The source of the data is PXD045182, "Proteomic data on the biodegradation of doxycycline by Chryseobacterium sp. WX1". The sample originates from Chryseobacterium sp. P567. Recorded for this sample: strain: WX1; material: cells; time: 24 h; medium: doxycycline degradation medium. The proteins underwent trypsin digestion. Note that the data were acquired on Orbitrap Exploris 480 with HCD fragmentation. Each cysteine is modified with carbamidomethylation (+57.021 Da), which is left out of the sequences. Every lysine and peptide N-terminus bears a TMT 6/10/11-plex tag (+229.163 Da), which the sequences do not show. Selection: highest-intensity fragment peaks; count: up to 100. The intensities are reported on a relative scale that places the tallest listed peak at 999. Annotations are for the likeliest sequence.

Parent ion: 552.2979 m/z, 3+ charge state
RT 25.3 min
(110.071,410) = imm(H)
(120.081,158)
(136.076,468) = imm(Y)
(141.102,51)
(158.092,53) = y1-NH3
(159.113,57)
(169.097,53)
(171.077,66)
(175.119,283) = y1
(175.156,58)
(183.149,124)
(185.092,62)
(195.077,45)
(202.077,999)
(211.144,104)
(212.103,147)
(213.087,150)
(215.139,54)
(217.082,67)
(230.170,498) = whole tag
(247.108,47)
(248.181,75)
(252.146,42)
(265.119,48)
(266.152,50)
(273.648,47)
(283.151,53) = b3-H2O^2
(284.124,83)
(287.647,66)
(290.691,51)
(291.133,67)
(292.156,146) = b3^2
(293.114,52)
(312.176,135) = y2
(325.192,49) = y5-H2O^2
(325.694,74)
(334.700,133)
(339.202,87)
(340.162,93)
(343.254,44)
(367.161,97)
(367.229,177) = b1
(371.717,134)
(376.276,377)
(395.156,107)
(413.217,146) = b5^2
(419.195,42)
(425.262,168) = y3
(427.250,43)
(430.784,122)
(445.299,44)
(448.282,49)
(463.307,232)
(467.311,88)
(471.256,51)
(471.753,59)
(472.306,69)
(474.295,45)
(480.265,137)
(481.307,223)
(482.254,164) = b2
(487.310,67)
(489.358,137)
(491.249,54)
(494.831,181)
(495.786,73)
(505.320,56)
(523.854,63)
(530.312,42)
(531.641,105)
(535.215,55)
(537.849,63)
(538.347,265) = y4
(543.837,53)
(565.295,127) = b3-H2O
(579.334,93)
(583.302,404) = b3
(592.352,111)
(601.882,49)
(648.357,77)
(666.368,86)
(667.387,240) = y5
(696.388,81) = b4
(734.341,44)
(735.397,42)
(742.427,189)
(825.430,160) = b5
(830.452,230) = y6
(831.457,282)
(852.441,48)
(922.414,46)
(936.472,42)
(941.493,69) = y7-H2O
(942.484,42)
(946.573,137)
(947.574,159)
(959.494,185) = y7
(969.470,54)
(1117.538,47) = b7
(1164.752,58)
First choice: HN[Deamidated]TIEYEIIHR
Certainty: confident
Calculated mass: 1653.8678 Da | Mass error: +2.5 ppm | From protein: Peptide chain release factor H (EU348_13450, A0A411DP38) | Position in protein: 33-43 | Stretches of unproven order: none